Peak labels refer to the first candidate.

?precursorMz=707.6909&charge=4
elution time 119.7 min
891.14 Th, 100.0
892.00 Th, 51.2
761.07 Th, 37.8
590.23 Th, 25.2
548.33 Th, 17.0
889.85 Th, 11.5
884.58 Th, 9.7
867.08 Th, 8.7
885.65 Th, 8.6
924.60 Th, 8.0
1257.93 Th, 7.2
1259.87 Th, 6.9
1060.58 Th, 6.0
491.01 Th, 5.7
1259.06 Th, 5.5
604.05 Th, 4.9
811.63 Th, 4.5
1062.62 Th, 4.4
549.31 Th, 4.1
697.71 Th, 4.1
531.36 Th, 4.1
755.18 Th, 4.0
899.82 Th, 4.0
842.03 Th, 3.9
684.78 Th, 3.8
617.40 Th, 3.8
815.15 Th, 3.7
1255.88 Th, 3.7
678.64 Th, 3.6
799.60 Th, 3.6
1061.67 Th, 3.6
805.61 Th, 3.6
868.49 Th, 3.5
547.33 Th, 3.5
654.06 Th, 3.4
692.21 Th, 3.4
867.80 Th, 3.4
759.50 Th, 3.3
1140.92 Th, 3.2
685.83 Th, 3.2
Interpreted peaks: {"b12³⁺": 761.07, "y7³⁺": 590.23, "y2": 548.33, "y7²⁺": 884.58, "b11²⁺": 924.60, "b7": 1060.58, "y3²⁺": 491.01, "y5²⁺": 604.05, "b9²⁺": 811.63, "y2 isotope": 549.31, "b3": 617.40, "b7 isotope": 1061.67, "b5": 759.50, "b12²⁺": 1140.92}
Matches: {"(tmtpro)-QALAAWDK(tmtpro)ELIK(tmtpro)PK(tmtpro)": "99%"}
Modified residues: a TMTpro tag on the N-terminus, a TMTpro tag on K8, a TMTpro tag on K12 and a TMTpro tag on K14; Formula: C107[13C]28H223N23[15N]8O32; Error: -4.7 ppm; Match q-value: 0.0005; Order not shown by the fragments: Q1-L3, W6-D7, K8-E9, P13-K14

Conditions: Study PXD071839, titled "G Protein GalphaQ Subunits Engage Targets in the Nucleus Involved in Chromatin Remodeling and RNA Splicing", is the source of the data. Species: Homo sapiens. The sample: strain: HEK293A; material: cells; extract: streptavidin pulldown of biotinylated proteins; multiplexed conditions: Galphaq(Q209L)-TurboID, Galphaq(wild type)-TurboID, TurboID-CaaX control. Peptides were produced with trypsin as the protease. Instrument used: Orbitrap Fusion. Fragmentation used: CID. MS2 resolution: low (0.5 m/z tolerance).